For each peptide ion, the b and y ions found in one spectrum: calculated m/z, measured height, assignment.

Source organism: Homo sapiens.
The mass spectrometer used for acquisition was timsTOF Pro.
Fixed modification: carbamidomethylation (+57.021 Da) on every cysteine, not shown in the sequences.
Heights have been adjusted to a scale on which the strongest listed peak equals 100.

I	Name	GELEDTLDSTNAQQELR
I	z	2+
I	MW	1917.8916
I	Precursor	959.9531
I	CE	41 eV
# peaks
288.203  91 "y_2"
429.198  76 "b_4"
544.225  75 "b_5"
545.304  47 "y_4"
645.273  82 "b_6"
673.363  61 "y_5"
744.400  66 "y_6"
758.357  49 "b_7"
858.443  84 "y_7"
959.490  53 "y_8"
960.416  100 "b_9"
1046.522  43 "y_9"
1161.549  92 "y_10"
1274.634  34 "y_11"
1375.681  41 "y_12"

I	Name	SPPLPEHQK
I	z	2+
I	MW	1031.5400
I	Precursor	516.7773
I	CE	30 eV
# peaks
412.230  78 "y_3"
541.273  84 "y_4"
621.324  39 "b_6"
638.326  100 "y_5"
751.410  96 "y_6"
848.462  89 "y_7"
886.442  50 "b_8"
945.515  45 "y_8"

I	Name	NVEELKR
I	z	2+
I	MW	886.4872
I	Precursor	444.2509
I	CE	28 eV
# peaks
303.214  62 "y_2"
343.161  98 "b_3"
416.298  43 "y_3"
545.341  71 "y_4"
585.288  38 "b_5"
674.383  100 "y_5"
773.452  66 "y_6"

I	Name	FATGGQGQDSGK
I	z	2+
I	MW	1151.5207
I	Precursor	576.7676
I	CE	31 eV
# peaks
291.166  62 "y_3"
406.193  95 "y_4"
591.273  65 "y_6"
719.332  38 "y_7"
776.353  65 "y_8"
833.375  40 "y_9"
934.422  100 "y_10"
1005.460  65 "y_11"

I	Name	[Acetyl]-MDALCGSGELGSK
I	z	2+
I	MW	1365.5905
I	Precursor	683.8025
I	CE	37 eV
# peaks
234.145  39 "y_2"
289.085  41 "b_2"
360.122  59 "b_3"
404.250  28 "y_4"
473.206  55 "b_4"
590.314  43 "y_6"
633.237  12 "b_5"
677.346  24 "y_7"
690.259  45 "b_6"
734.368  31 "y_8"
894.399  100 "y_9"
1007.483  13 "y_10"
1078.520  32 "y_11"
1193.547  20 "y_12"

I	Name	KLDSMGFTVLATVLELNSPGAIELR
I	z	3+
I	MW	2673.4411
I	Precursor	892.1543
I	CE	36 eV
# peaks
288.203  56 "y_2"
490.250  94 "b_9++"
575.286  87 "b_5"
582.310  65 "b_11++"
601.367  100 "y_5"
632.307  58 "b_6"
658.388  57 "y_6"
738.910  84 "b_14++"
755.441  71 "y_7"
756.425  91 "y_14++"
779.376  65 "b_7"
803.431  46 "b_15++"
842.473  54 "y_8"
859.974  61 "b_16++"
956.516  24 "y_9"
960.511  70 "b_18++"
979.492  57 "b_9"
1069.600  51 "y_10"
1163.613  29 "b_11"
1198.643  77 "y_11"
1311.727  16 "y_12"
1363.729  8 "b_13"

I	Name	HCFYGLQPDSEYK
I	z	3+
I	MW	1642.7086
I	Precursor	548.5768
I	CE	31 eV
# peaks
310.176  29 "y_2"
445.165  53 "b_3"
526.251  32 "y_4"
608.229  39 "b_4"
641.278  91 "y_5"
665.250  100 "b_5"
738.330  85 "y_6"
778.334  59 "b_6"
866.389  33 "y_7"
906.393  18 "b_7"

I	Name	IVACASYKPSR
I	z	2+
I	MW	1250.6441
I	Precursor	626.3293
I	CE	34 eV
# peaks
284.197  54 "b_3"
359.204  97 "y_3"
487.299  40 "y_4"
515.265  64 "b_5"
650.362  61 "y_5"
737.394  55 "y_6"
808.431  55 "y_7"
893.455  59 "b_8"
968.462  55 "y_8"
1039.499  100 "y_9"
1138.567  24 "y_10"

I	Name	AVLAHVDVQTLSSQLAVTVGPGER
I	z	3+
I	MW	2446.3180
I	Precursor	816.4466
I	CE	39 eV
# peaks
492.293  42 "b_5"
515.257  57 "y_5"
591.361  71 "b_6"
706.388  30 "b_7"
707.388  53 "y_14++"
715.373  100 "y_7"
725.388  71 "b_14++"
757.912  56 "y_15++"
781.930  53 "b_15++"
805.457  42 "b_8"
814.442  68 "y_8"
817.449  47 "b_16++"
821.942  39 "y_16++"
871.476  35 "y_17++"
885.479  66 "y_9"
917.507  32 "b_18++"
928.989  32 "y_18++"
933.515  49 "b_9"
998.563  41 "y_10"
1034.563  37 "b_10"
1072.589  48 "b_22++"
1126.621  14 "y_11"
1147.647  31 "b_11"
1213.654  24 "y_12"
1321.711  28 "b_13"

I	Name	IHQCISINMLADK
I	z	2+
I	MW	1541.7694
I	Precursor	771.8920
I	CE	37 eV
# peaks
251.150  91 "b_2"
262.140  100 "y_2"
333.177  34 "y_3"
539.240  31 "b_4"
577.301  17 "y_5"
652.324  54 "b_5"
691.344  40 "y_6"
739.356  30 "b_6"
804.428  16 "y_7"
852.440  19 "b_7"
891.460  25 "y_8"
966.483  4 "b_8"
1004.544  15 "y_9"
1097.523  23 "b_9"
1164.575  51 "y_10"
1292.634  37 "y_11"
1396.671  17 "b_12"

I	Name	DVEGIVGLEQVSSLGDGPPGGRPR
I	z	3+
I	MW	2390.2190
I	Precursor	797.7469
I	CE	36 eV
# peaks
344.145  34 "b_3"
401.167  100 "b_4"
485.294  42 "y_4"
514.251  47 "b_5"
613.319  86 "b_6"
670.341  24 "b_7"
740.387  82 "y_15++"
783.425  37 "b_8"
793.443  12 "y_8"
804.908  48 "y_16++"
861.450  41 "y_17++"
889.961  81 "y_18++"
939.495  72 "y_19++"
996.037  23 "y_20++"
1024.548  50 "y_21++"
1089.069  59 "y_22++"

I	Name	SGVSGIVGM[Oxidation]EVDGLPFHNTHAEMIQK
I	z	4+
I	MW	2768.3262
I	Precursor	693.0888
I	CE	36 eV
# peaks
388.183  5 "b_5"
428.721  69 "y_7++"
519.296  45 "y_4"
536.266  34 "y_9++"
600.335  52 "b_7"
604.796  83 "y_10++"
648.339  33 "y_5"
726.856  46 "y_12++"
811.909  27 "y_14++"
869.422  46 "y_15++"
933.435  41 "b_10"
1056.996  44 "y_18++"
1085.506  47 "y_19++"
1135.041  100 "y_20++"
1208.584  28 "y_10"

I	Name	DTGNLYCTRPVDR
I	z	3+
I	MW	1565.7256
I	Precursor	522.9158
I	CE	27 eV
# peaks
452.227  39 "y_7++"
486.267  67 "y_4"
501.230  19 "b_5"
533.759  77 "y_8++"
590.301  35 "y_9++"
647.322  39 "y_10++"
675.833  100 "y_11++"
726.357  41 "y_12++"